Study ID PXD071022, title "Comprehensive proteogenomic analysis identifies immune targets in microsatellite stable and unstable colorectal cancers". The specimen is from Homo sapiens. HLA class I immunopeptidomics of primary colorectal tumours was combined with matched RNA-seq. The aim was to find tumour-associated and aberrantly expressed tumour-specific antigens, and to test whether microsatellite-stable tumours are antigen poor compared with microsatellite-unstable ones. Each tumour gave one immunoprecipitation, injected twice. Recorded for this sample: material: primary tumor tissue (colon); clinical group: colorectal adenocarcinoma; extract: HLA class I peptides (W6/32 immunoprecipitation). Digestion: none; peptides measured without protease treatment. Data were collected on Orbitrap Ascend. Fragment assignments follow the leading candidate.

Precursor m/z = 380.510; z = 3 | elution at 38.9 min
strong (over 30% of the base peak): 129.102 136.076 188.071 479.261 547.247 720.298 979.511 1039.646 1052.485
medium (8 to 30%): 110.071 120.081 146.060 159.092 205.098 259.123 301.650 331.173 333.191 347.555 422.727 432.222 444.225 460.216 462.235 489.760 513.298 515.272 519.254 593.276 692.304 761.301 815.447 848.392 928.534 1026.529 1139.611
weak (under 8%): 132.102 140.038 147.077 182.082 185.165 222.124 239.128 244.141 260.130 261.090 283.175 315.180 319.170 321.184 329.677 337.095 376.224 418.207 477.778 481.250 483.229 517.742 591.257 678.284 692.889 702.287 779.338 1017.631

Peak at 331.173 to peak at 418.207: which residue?
gap=87.034; residue=serine (S); residue mass=87.032

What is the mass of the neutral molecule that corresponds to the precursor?
Multiplying (m/z − 1.00728) by 3 gives a neutral mass of 1138.508 Da.

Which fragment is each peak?
205.098 = y1+, 333.191 = y2+, 462.235 = y3+, 593.276 = y4+, 483.229 = y7++, 1052.485 = y8+, 331.173 = b3+, 418.207 = b4+, 547.247 = b5+, 678.284 = b6+, 315.180 = y2-H2O+, 444.225 = y3-H2O+, 517.742 = y8-H2O++, 147.077 = a2+, 519.254 = a5+, 460.216 = internal-SRSE, 159.092 = imm(W)

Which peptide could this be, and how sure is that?
SSRSEMEKW [almost certain]

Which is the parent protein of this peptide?
FERM, ARHGEF and pleckstrin domain-containing protein 1 (FARP1, Q9Y4F1), residues 839 to 847.

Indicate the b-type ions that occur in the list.
b3, b4, b5 and b6.